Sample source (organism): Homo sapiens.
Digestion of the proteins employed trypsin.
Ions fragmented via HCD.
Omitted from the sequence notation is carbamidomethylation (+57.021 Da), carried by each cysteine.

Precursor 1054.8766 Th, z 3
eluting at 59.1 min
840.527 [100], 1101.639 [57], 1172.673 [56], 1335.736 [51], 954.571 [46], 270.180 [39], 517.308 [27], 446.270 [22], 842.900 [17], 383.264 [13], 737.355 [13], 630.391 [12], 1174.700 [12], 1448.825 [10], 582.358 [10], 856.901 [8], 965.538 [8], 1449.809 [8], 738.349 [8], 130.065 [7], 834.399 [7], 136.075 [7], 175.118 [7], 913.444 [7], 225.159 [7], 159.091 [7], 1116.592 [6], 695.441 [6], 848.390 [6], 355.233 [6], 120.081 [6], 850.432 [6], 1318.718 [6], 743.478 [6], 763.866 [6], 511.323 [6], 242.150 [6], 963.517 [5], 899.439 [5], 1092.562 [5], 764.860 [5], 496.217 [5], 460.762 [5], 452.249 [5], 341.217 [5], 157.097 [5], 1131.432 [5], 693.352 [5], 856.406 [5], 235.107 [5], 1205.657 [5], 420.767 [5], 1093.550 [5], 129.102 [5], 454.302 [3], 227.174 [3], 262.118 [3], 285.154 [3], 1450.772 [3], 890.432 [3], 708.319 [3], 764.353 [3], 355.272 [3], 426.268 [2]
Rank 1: GVLLQALNDKDMN(deam)DWLYAFNPLLAGTIR (confidence 0.55) / GVLLQALN(deam)DKDMNDWLYAFNPLLAGTIR (confidence 0.40)
The peaks do not settle the modification site.
From protein: Kinesin-like protein KIF1B (KIF1B, O60333) | Position in protein: 1776-1803 | Precursor neutral mass: 3161.608 Da
Marked peaks for the leading candidate: 175.118: y1, 446.270: y4, 517.308: y5, 630.391: y6, 743.478: y7, 840.527: y8, 420.767: y8++, 954.571: y9, 1101.639: y10, 1172.673: y11, 1335.736: y12, 1448.825: y13, 157.097: b2, 270.180: b3, 383.264: b4, 511.323: b5, 582.358: b6, 695.441: b7, 764.860: b14++, 1318.718: y12-NH3, 129.102: a2, 355.272: a4, 227.174: internal LL, 235.107: internal YA, 242.150: internal LQ, 262.118: internal FN, 355.233: internal LLQ, 426.268: internal LLQA, 454.302: internal VLLQ, 496.217: internal YAFN, 120.081: Imm-F, 136.075: Imm-Y, 159.091: Imm-W